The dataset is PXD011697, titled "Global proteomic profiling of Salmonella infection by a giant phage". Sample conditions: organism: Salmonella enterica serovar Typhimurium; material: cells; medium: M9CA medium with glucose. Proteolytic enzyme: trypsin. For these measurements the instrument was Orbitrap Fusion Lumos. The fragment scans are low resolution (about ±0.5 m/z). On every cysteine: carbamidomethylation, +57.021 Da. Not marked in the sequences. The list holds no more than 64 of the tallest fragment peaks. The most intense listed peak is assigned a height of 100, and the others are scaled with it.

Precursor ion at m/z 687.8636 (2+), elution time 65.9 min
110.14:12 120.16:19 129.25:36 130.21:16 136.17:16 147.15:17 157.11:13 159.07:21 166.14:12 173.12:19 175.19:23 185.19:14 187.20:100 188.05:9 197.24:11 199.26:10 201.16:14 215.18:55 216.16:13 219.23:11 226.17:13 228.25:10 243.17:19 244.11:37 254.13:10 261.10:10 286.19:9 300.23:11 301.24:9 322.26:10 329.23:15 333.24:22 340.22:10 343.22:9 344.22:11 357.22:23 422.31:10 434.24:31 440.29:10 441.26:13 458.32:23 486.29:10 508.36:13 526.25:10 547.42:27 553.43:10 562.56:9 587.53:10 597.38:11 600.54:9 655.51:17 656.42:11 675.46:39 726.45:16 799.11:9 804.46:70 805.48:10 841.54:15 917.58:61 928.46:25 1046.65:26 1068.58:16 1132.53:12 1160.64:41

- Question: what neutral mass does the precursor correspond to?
  Mass (neutral) 1373.713 Da, computed as (m/z − 1.00728) × 2.

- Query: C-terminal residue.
  Residue: arginine (R).

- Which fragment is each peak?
  187.20 [a2]; 804.46 [y7]; 917.58 [y8]; 215.18 [b2]; 1160.64 [y10]; 675.46 [y6]; 434.24 [y4]; 547.42 [y5]; 1046.65 [y9]; 458.32 [b4]; 175.19 [y1]; 333.24 [y3]; 329.23 [b3]; 441.26 [b4-17]; 157.11 [y1-18]; 197.24 [b2-18]; 440.29 [b4-18]; 805.48 [y7 isotope]; 553.43 [b5-18]

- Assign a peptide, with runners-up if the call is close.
  TLNELEQLTGTR, near certain

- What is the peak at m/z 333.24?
  For m/z 333.24, the assignment is y3: the last 3 residues (GTR), charge 1+.

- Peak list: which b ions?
  b2, b3 and b4.